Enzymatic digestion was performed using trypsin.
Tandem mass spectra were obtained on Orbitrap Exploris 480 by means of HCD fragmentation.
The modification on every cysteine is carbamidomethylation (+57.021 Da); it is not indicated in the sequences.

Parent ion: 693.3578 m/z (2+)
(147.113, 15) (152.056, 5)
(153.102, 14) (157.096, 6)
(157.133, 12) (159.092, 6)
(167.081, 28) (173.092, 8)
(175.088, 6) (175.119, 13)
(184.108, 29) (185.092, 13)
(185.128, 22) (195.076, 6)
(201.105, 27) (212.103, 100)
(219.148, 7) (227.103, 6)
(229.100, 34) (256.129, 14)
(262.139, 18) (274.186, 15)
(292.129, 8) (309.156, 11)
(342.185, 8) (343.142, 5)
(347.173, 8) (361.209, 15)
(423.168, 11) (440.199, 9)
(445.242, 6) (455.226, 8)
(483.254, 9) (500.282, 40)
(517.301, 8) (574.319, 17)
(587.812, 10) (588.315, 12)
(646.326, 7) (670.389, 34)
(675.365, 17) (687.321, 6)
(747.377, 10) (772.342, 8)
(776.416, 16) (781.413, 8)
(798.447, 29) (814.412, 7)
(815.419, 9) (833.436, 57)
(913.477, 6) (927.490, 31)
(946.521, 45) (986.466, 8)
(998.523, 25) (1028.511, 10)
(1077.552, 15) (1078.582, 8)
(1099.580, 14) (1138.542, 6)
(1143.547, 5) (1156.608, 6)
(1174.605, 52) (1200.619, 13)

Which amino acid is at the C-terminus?
Lysine (K).

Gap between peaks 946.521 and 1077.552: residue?
Taking the difference yields 131.031, in agreement with methionine (M), residue mass 131.040.

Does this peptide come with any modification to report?
No modification to report.

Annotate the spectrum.
147.113 [y1 +K]; 262.139 [y2 +D]; 361.209 [y3 +V]; 517.301 [y5 +GV]; 574.319 [y6 +G]; 675.365 [y7 +T]; 776.416 [y8 +T]; 833.436 [y9 +G]; 946.521 [y10 +L]; 1077.552 [y11 +M]; 1174.605 [y12 +P]; 587.812 [y12 2+]; 212.103 [b2 +PN]; 309.156 [b3 +P]; 440.199 [b4 +M]; 815.419 [y9-H2O]; 1156.608 [y12-H2O]; 195.076 [b2-NH3]; 292.129 [b3-NH3]; 423.168 [b4-NH3]; 184.108 [a2]; 157.096 [internal GV]; 201.105 [internal PM-CO]; 229.100 [internal PM]; 342.185 [internal PML]; 343.142 [internal NPM]; 588.315 [y12 2+ isotope]

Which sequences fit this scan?
PNPMLGTTGGVVDK 98%

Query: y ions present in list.
y1, y2, y3, y5, y6, y7, y8, y9, y10, y11 and y12.